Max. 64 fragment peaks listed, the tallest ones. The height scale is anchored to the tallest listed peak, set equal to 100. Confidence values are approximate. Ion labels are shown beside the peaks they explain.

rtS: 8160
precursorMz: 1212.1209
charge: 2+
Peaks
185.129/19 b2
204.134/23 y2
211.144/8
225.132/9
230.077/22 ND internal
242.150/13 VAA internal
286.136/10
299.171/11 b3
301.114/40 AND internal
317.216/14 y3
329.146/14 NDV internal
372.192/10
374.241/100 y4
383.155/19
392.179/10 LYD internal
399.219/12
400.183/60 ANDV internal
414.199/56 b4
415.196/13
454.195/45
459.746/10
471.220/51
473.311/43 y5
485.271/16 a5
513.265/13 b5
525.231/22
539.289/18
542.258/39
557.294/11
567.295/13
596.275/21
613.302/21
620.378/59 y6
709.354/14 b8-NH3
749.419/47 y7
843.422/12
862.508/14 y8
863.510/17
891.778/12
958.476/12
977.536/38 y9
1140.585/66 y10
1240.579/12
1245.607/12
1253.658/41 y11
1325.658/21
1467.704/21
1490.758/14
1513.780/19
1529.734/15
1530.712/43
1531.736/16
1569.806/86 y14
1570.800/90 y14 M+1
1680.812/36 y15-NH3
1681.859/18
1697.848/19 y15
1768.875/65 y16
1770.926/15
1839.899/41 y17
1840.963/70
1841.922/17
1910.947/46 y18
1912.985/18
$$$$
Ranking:
1. IANDVAAAQGC(cam)VLYDIEFVGLGK (prob. 99%)
Modified residues: carbamidomethylation on C11; Calculated monoisotopic mass: 2422.2202 Da; Mass error: +2.9 ppm; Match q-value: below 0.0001; Protein match: Ribosome maturation factor RimP (rimP, Q6MMS8); Measured neutral mass: 2422.227 Da; Order not fixed by the main ion series: I1-A2, G10-V12, G22-K23

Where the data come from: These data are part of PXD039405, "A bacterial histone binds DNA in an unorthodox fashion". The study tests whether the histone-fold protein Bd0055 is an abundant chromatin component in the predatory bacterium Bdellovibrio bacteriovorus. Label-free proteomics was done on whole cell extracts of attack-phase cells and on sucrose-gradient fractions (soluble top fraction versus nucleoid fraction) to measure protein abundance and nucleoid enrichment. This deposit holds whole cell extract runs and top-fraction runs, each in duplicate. Proteins were subjected to digestion with trypsin. Frag. method: HCD.